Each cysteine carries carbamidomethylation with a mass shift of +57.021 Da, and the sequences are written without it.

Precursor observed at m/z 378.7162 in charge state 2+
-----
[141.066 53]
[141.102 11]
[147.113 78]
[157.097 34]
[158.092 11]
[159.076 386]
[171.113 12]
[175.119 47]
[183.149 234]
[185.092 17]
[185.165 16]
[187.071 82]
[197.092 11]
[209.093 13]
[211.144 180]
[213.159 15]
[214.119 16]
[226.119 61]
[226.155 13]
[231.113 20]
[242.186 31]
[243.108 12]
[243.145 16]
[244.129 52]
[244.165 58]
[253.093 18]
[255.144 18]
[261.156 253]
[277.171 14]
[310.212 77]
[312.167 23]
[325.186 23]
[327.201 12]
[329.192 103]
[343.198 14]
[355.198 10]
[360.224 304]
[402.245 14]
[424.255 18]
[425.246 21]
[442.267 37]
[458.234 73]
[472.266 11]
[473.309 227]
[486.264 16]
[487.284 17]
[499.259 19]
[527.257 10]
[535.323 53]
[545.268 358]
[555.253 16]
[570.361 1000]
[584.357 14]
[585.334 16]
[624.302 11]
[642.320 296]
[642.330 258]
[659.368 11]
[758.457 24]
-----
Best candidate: DAPIVNK (99%)
PTMs: none
Monoisotopic mass: 755.4178 Da
Precursor error: +0.1 ppm
Backbone bonds with an ion: 5 of 6
Protein's organism: Homo sapiens
Observed mass: 755.418 Da
Annotation:
-----
[141.066 53] (n/a)
[141.102 11] (n/a)
[147.113 78] (y1)
[157.097 34] (n/a)
[158.092 11] (n/a)
[159.076 386] (a2)
[171.113 12] (n/a)
[175.119 47] (n/a)
[183.149 234] (PI-CO internal)
[185.092 17] (n/a)
[185.165 16] (IV-CO internal)
[187.071 82] (b2)
[197.092 11] (n/a)
[209.093 13] (n/a)
[211.144 180] (PI internal)
[213.159 15] (IV internal)
[214.119 16] (VN internal)
[226.119 61] (n/a)
[226.155 13] (n/a)
[231.113 20] (n/a)
[242.186 31] (n/a)
[243.108 12] (n/a)
[243.145 16] (y2-H2O)
[244.129 52] (y2-NH3)
[244.165 58] (n/a)
[253.093 18] (n/a)
[255.144 18] (n/a)
[261.156 253] (y2)
[277.171 14] (y5-NH3 2+)
[310.212 77] (PIV internal)
[312.167 23] (n/a)
[325.186 23] (n/a)
[327.201 12] (IVN internal)
[329.192 103] (n/a)
[343.198 14] (y3-NH3)
[355.198 10] (n/a)
[360.224 304] (y3)
[402.245 14] (n/a)
[424.255 18] (PIVN internal)
[425.246 21] (n/a)
[442.267 37] (n/a)
[458.234 73] (n/a)
[472.266 11] (n/a)
[473.309 227] (y4)
[486.264 16] (n/a)
[487.284 17] (n/a)
[499.259 19] (n/a)
[527.257 10] (n/a)
[535.323 53] (n/a)
[545.268 358] (n/a)
[555.253 16] (n/a)
[570.361 1000] (y5)
[584.357 14] (n/a)
[585.334 16] (n/a)
[624.302 11] (n/a)
[642.320 296] (n/a)
[642.330 258] (n/a)
[659.368 11] (n/a)
[758.457 24] (n/a)
-----

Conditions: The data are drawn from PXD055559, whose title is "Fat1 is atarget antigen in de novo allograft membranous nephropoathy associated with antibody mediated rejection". Sample: Homo sapiens. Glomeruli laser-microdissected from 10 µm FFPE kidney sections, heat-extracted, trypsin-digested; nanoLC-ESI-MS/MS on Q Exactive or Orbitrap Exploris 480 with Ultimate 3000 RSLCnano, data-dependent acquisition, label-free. Conditions of this sample: material: kidney allograft glomeruli (laser-microdissected, FFPE). Protease used: trypsin.